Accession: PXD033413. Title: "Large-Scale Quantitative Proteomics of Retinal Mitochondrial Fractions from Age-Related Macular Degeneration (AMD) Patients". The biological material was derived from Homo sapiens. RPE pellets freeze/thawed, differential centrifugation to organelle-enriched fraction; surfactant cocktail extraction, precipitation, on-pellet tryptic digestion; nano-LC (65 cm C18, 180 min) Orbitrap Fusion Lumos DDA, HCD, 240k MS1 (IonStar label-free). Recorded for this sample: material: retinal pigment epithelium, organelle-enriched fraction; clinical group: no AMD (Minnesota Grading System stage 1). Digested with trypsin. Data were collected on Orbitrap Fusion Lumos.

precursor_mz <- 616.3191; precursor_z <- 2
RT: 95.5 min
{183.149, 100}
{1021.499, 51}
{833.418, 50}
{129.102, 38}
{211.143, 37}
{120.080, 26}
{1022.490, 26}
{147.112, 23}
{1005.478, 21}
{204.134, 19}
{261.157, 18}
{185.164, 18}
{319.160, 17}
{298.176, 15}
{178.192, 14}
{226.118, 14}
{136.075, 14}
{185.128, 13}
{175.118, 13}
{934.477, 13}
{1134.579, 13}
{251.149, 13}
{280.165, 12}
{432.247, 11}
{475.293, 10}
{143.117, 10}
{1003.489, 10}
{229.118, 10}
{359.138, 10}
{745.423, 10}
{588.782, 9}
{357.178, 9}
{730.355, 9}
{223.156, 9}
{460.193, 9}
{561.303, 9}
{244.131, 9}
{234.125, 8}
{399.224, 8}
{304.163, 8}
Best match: PISTPC[+57.0215]TTINK
Match probability: 99%
Also possible: -
Theoretical neutral mass: 1230.6278 Da
Precursor mass error: -3.4 ppm
Matched intensity: 57%
Backbone bonds with an ion: 7 of 10
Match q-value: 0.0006
Source protein: Acetyl-CoA acetyltransferase, mitochondrial (ACAT1, P24752)
Residues: 114-124
Organism: Homo sapiens
Measured neutral mass: 1230.624 Da
Termini: one end was not made by the enzyme
Order taken from the database: P5-T7, T8-I9
Annotated peaks: 147.112 [y1], 261.157 [y2], 475.293 [y4], 833.418 [y7], 934.477 [y8], 1021.499 [y9], 1134.579 [y10], 211.143 [b2], 298.176 [b3], 399.224 [b4], 129.102 [y1-H2O], 244.131 [y2-NH3], 1003.489 [y9-H2O], 280.165 [b3-H2O], 183.149 [a2], 359.138 [internal TPC[+57.0215]]